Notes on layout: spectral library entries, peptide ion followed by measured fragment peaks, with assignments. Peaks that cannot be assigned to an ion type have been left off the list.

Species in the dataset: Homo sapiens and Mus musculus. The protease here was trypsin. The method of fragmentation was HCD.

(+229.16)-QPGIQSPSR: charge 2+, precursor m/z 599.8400
112.09:3 (Imm-R-NH3) | 155.08:5 (internal-PG) | 158.09:3 (y1-NH3) |
175.12:19 (y1) | 185.09:3 (internal-SP) | 230.17:63 (intact tag) |
268.17:4 (internal-PGI) | 330.23:46 (a1) | 342.18:23 (y3-NH3) |
358.23:79 (b1) | 359.20:3 (y3) | 396.22:4 (internal-PGIQ) |
421.23:5 (y8 2+) | 429.21:5 (y4-NH3) | 446.24:6 (y4) |
483.25:4 (internal-PGIQS) | 512.30:10 (b3) | 574.29:5 (y5) |
590.84:8 (precursor-H2O 2+) | 591.33:18 (precursor-NH3 2+) | 597.39:4 (a4) |
625.39:13 (b4) | 687.37:4 (y6) | 744.40:7 (y7) |
753.44:12 (b5) | 823.44:5 (b6-NH3) | 824.43:11 (y8-NH3) |
840.47:12 (b6) | 841.45:100 (y8)
Confidence: 99%